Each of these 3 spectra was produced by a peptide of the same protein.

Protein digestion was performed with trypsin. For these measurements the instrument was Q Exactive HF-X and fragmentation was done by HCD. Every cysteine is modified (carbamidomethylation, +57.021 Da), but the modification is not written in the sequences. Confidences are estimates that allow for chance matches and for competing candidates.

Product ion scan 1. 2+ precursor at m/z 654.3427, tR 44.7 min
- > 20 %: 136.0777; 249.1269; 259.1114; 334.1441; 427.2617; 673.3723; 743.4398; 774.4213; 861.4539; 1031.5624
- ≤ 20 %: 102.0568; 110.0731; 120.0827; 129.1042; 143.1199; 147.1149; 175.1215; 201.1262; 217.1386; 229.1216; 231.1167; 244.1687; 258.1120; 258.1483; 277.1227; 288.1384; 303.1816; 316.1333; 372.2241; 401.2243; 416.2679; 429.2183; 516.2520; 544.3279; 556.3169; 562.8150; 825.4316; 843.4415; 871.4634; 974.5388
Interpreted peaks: 861.4539 -> y7 | 249.1269 -> a2 | 1031.5624 -> y9 | 774.4213 -> y6 | 259.1114 -> b2-18 | 334.1441 -> b3 | 673.3723 -> y5 | 175.1215 -> y1 | 544.3279 -> y4 | 120.0827 -> immonium F | 201.1262 -> internal LS | 303.1816 -> y2 | 416.2679 -> y3 | 277.1227 -> b2 | 974.5388 -> y8 | 316.1333 -> b3-18 | 102.0568 -> a1 | 429.2183 -> b4-18 | 516.2520 -> b5-18 | 258.1120 -> internal EQ | 843.4415 -> y7-18 | 258.1483 -> internal GLS
Peptide candidates:
#1 EFGLSTEQLQR | secure

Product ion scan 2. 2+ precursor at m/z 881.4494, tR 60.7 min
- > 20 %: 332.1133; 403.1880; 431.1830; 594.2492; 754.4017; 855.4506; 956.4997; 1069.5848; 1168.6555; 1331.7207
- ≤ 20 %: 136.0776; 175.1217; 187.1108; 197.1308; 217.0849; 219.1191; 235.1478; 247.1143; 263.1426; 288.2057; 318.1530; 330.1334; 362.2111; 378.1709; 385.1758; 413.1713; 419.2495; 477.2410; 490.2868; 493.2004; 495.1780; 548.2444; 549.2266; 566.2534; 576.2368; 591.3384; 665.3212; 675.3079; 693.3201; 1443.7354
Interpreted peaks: 1069.5848 -> y9 | 332.1133 -> b3 | 956.4997 -> y8 | 1168.6555 -> y10 | 1331.7207 -> y11 | 431.1830 -> b4 | 855.4506 -> y7 | 403.1880 -> a4 | 594.2492 -> b5 | 754.4017 -> y6 | 263.1426 -> internal VY | 693.3201 -> b6 | 576.2368 -> b5-18 | 591.3384 -> y5 | 566.2534 -> a5 | 175.1217 -> y1 | 217.0849 -> b2 | 378.1709 -> internal DVY | 136.0776 -> immonium Y | 490.2868 -> y4 | 330.1334 -> internal DDV | 235.1478 -> internal VY-28 | 675.3079 -> b6-18 | 288.2057 -> y2 | 419.2495 -> y3 | 413.1713 -> b4-18 | 665.3212 -> a6 | 477.2410 -> internal DVYV | 362.2111 -> internal VYV | 493.2004 -> internal DDVY
Peptide candidates:
#1 TDDVYVLTTYTAMLR | secure

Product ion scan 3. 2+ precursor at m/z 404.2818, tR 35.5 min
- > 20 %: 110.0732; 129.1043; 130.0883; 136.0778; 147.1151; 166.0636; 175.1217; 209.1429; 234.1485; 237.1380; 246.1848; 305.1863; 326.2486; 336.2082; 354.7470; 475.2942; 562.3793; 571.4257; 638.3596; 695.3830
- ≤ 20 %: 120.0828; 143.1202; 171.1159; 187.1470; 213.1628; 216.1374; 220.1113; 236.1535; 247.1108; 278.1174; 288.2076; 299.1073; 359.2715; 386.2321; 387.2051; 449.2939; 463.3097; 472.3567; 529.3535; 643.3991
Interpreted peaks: 354.7470 -> y6^2+ | 237.1380 -> b2 | 147.1151 -> y1 | 129.1043 -> y1-18 | 130.0883 -> y1-17 | 571.4257 -> y5 | 110.0732 -> immonium H | 336.2082 -> b3 | 562.3793 -> b5 | 326.2486 -> internal VIL | 246.1848 -> y2 | 209.1429 -> a2 | 449.2939 -> b4 | 463.3097 -> internal HVIL | 213.1628 -> internal VI | 472.3567 -> y4 | 359.2715 -> y3
Peptide candidates:
#1 VHVILVK | secure
Likely interfering peptide: LGYGLASK (2+, m/z 404.74): 171.1159 -> b2 | 234.1485 -> y2 | 305.1863 -> y3 | 475.2942 -> y5 | 638.3596 -> y6 | 695.3830 -> y7

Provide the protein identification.
Lipid II isoglutaminyl synthase (glutamine-hydrolyzing) subunit MurT (murT, A0A1D2LSK5, Brochothrix thermosphacta).

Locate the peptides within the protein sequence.
EFGLSTEQLQR (285-295), VHVILVK (317-323), TDDVYVLTTYTAMLR (419-433).

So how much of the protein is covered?
A total of 33 of 448 residues (7%).